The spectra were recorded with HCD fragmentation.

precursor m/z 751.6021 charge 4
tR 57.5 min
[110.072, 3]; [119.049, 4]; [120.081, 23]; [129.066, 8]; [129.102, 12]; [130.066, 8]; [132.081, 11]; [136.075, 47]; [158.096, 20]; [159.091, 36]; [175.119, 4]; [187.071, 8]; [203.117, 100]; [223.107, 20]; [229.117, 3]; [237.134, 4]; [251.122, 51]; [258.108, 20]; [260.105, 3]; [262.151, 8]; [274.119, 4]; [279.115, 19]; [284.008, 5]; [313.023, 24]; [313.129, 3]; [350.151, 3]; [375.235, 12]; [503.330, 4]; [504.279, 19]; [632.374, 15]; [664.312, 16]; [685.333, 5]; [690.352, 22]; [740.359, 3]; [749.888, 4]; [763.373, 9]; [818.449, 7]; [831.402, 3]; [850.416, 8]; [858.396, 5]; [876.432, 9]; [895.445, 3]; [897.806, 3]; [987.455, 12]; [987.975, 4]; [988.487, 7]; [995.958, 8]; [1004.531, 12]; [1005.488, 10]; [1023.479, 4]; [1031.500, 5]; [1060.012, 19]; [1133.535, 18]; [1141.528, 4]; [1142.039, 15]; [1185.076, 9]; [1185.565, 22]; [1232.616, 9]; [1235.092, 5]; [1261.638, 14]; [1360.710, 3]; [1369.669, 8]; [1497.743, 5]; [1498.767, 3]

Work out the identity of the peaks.
175.119 y1 +R, 262.151 y2 +S, 375.235 y3 +L, 504.279 y4 +E, 690.352 y5 +W, 876.432 y6 +W, 1005.488 y7 +E, 1133.535 y8 +Q, 1232.616 y9 +V, 1369.669 y10 +H, 685.333 y10++, 1497.743 y11 +Q, 995.958 y15++, 664.312 b6, 763.373 b7 +V, 850.416 b8 +S, 987.455 y7-H2O, 740.359 y11-H2O++, 258.108 internal-AGE, 260.105 internal-MAG, 350.151 internal-FMA, 110.072 imm(H), 120.081 imm(F), 136.075 imm(Y), 159.091 imm(W)

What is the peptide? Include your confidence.
* KFMAGEVSYGSWYQHVQEWWELSR | 99%